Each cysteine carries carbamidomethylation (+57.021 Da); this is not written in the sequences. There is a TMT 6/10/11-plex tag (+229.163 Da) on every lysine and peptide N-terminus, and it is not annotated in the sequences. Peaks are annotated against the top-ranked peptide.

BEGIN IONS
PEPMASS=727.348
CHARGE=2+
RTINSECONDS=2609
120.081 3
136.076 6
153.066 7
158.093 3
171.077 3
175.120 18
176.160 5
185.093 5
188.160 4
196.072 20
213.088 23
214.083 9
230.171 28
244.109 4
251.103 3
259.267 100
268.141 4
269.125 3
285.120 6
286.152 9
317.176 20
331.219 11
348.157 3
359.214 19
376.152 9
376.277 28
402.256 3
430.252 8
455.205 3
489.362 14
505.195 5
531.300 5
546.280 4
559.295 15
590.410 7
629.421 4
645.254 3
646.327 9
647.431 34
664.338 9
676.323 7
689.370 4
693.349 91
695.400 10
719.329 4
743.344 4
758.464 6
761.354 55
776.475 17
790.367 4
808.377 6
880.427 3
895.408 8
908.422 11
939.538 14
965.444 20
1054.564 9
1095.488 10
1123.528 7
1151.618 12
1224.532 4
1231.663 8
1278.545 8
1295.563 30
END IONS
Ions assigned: 693.35: y5, 761.35: b5, 230.17: intact tag, 965.44: b7, 359.21: b1, 175.12: y1, 559.30: b3, 331.22: a1, 908.42: b6, 1095.49: y9, 646.33: b4, 286.15: y2-NH3, 895.41: y7, 430.25: b2, 676.32: y5-NH3, 808.38: y6, 531.30: a3, 743.34: b5-H2O, 546.28: y4, 120.08: immonium F, 158.09: y1-NH3, 402.26: a2, 880.43: a6
First choice: EAESN[Deamidated]FGWQR (very high)
Modified residues: deamidation on N5 | Molecular formula: C61[13C]4H93N16[15N]O21 | Calculated monoisotopic mass: 1452.6836 Da | Explained intensity: 42% | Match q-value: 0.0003 | Protein: Spore coat protein SA (cotSA, P46915) | Location: 355-364 | Observed mass: 1452.681 Da | Order not shown by the fragments: W8-Q9

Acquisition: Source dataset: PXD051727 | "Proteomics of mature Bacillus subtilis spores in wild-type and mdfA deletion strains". Sample origin: Bacillus subtilis PY79. Recorded for this sample: strain: PY79; material: mature spores; extract: high pH reversed-phase peptide fraction; fraction: 1. Proteolysis was carried out with trypsin. The instrument used was Orbitrap Fusion.